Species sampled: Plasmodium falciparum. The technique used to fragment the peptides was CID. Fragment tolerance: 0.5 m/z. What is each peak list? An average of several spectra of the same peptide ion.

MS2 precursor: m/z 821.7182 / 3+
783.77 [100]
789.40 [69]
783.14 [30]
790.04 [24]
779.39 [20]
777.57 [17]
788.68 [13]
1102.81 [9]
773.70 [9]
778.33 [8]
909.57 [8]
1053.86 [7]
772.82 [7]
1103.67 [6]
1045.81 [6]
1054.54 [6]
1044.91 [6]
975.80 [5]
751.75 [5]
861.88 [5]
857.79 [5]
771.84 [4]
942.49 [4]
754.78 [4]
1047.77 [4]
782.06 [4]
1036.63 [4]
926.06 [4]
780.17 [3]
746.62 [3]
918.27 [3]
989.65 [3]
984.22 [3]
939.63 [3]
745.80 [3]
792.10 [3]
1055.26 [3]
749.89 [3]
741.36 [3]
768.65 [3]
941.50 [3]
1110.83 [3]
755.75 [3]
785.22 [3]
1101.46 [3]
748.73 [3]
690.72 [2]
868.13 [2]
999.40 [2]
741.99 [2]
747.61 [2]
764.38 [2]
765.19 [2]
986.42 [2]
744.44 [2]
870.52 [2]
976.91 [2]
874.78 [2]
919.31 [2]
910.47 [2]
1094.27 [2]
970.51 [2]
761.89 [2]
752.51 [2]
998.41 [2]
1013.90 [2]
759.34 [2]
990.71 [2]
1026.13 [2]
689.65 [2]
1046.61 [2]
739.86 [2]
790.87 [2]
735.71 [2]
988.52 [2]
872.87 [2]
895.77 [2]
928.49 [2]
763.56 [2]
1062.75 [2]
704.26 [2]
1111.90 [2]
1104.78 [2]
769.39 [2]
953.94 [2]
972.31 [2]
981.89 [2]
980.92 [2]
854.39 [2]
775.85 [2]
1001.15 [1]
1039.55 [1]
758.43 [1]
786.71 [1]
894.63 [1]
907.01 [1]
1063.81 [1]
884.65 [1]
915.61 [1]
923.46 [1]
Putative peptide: IKQNEEDISGNDEHLLNSS[Phospho]IK
Probability correct: 55%
Also possible: IKQNEEDISGNDEHLLNS[Phospho]SIK (40%)
Fragment assignments (top candidate): 741.36 = y6, 789.40 = prec-H3PO4^3, 1102.81 = b19^2 or y19-H2O^2